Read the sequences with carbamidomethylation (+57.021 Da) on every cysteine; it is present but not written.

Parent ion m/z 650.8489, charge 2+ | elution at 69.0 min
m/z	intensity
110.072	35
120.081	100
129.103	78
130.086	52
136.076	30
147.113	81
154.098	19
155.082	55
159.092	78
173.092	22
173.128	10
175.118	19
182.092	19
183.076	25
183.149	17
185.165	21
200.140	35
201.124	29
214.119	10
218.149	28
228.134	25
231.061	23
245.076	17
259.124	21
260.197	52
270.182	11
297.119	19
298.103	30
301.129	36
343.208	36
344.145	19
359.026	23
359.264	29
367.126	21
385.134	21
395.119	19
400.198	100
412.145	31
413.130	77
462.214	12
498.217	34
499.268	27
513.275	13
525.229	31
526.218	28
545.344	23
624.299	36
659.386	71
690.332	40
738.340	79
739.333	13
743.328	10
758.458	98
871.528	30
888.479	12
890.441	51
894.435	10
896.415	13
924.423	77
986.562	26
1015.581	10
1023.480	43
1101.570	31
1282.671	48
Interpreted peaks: {"400.198": "internal VNW", "758.458": "y6", "147.113": "y1", "738.340": "b7-18", "159.092": "Imm-W", "129.103": "y1-18", "413.130": "b4-17", "924.423": "b8-18", "659.386": "y5", "130.086": "y1-17", "260.197": "y2", "1023.480": "b9-18", "624.299": "b6-18", "301.129": "internal NW", "412.145": "b4-18", "525.229": "b5-18", "871.528": "y7", "298.103": "b3-17", "359.264": "y3", "526.218": "b5-17", "499.268": "internal VNWV", "986.562": "y8", "183.076": "b2-17", "231.061": "internal DD", "545.344": "y4", "297.119": "b3-18", "182.092": "b2-18", "344.145": "internal DDI", "739.333": "b7-17", "214.119": "internal VN"}
ID: QADDIVNWVIK (99%)
PTMs: none
Molecular formula: C59H93N15O18
Calculated mass: 1299.6823 Da
Precursor mass error: +0.7 ppm
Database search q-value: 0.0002
From protein: Protein disulfide-isomerase (LOC551435, A0A7M7SQD3)
Protein positions: 119-129
Species: Apis mellifera
Neutral mass: 1299.683 Da
Residues the ladder does not order: Q1-D3

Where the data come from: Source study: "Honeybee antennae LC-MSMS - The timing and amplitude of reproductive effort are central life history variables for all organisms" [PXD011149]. The material is from Apis mellifera. The peptides come from proteins digested with trypsin. MS/MS acquired on Q Exactive.